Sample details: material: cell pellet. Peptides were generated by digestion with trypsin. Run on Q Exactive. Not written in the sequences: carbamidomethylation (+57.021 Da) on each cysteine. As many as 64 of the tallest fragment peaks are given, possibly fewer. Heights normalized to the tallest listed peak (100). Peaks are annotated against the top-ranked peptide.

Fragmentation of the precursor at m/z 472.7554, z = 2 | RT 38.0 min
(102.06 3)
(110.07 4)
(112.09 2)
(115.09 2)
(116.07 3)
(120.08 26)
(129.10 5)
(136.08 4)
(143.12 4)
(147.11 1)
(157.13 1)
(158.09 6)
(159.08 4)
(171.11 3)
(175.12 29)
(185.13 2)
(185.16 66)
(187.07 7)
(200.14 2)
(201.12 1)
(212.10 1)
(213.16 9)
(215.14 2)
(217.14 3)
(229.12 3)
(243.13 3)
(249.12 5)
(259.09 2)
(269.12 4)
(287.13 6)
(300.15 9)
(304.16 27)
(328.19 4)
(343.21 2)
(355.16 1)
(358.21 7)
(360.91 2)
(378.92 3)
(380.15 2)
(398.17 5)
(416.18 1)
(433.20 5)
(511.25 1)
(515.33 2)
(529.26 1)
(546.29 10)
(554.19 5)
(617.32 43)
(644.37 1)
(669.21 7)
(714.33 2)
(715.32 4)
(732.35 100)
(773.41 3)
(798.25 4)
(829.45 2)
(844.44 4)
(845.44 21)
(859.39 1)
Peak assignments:
* 102.06 = immonium E
* 112.09 = immonium R-NH3
* 157.13 = internal-AL-CO
* 158.09 = y1-NH3
* 159.08 = internal-DA-CO
* 175.12 = y1
* 185.13 = internal-AL
* 185.16 = a2
* 187.07 = internal-DA
* 201.12 = internal-ID-CO
* 213.16 = b2
* 215.14 = internal-LE-CO
* 229.12 = internal-ID
* 243.13 = internal-LE
* 259.09 = internal-EE
* 287.13 = y2-NH3
* 300.15 = internal-IDA
* 304.16 = y2
* 328.19 = b3
* 416.18 = y3-NH3
* 433.20 = y3
* 529.26 = y4-NH3
* 546.29 = y4
* 617.32 = y5
* 714.33 = y6-H2O
* 715.32 = y6-NH3
* 732.35 = y6
* 845.44 = y7
Candidate: VIDALEER
Estimated probability: 0.99
Formula: C40H69N11O15; Mass error: -1.3 ppm; Matched intensity: 76%; Protein: Alcohol dehydrogenase iron-type/glycerol dehydrogenase GldA domain-containing protein (HMPREF9195_00944, A0AA87NMD1); Protein positions: 50-57; Observed mass: 943.496 Da; Residues whose order the peaks leave open: none